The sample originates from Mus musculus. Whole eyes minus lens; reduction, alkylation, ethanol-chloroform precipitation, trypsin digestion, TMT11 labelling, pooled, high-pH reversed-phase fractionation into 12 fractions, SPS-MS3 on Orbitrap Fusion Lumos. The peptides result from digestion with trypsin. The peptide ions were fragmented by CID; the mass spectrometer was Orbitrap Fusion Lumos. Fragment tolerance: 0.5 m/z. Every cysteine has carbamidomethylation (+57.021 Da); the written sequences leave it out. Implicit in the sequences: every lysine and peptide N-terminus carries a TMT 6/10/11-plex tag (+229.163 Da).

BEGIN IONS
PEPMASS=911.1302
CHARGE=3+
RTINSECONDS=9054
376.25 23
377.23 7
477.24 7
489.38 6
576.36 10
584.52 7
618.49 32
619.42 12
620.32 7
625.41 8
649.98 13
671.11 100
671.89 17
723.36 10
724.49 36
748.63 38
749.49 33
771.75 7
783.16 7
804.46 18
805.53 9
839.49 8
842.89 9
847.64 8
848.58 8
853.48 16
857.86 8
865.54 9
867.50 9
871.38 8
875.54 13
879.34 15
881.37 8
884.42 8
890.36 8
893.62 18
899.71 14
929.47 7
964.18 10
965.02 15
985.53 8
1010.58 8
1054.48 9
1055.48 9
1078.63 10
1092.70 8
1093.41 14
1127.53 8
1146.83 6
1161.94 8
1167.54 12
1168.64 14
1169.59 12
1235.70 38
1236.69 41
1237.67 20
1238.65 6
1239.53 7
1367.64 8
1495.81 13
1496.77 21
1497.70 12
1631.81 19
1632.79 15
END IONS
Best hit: N[Deamidated]GSCGVSYIAQEPGNYEVSIK
Probability correct: 75%
Neutral mass: 2730.369 Da
Fragment matches:
* 376.25 = y1
* 576.36 = y3
* 804.46 = y5
* 1235.70 = y9
* 618.49 = y9^2
* 964.18 = y15^2
* 1055.48 = b8
* 1168.64 = b9
* 1239.53 = b10
* 1367.64 = b11
* 1496.77 = b12
* 748.63 = b12^2
* 1078.63 = b18^2
* 377.23 = y1+i
* 1169.59 = b9+i
* 1497.70 = b12+i